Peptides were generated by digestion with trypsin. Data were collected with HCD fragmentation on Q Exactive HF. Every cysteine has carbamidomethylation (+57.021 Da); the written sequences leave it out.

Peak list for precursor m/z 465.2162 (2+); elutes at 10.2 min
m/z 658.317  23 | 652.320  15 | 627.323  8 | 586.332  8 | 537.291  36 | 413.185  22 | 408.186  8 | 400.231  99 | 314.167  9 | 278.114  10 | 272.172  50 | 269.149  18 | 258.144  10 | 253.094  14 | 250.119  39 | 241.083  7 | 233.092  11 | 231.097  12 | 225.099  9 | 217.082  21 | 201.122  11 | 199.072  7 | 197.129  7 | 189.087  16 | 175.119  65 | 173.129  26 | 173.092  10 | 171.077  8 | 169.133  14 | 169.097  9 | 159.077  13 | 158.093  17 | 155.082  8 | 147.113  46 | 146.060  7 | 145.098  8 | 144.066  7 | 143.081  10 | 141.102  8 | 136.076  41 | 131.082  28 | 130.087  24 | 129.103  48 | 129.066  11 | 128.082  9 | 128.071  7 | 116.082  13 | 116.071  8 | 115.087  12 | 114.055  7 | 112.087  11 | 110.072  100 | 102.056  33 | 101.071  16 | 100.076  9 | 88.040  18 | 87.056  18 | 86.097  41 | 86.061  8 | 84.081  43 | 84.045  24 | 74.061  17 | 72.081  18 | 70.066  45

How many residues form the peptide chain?
Residue count: 8.

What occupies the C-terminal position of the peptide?
Arginine, symbol R.

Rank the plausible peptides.
NYDHPAGR (confident, 99%)

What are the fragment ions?
175.119 (y1+), 400.231 (y4+), 537.291 (y5+), 269.149 (y5++), 652.320 (y6+), 278.114 (b2+), 158.093 (y1-NH3+), 87.056 (a1+), 250.119 (a2+), 70.066 (immonium P), 88.040 (immonium D), 110.072 (immonium H), 112.087 (immonium R-NH3), 136.076 (immonium Y)

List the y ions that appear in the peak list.
y1, y4, y5 and y6.

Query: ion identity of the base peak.
m/z 110.072: immonium H, the immonium ion of histidine.

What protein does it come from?
PNPLA domain-containing protein (ipla-6, Q8MXR3, Caenorhabditis elegans), residues 347 to 354.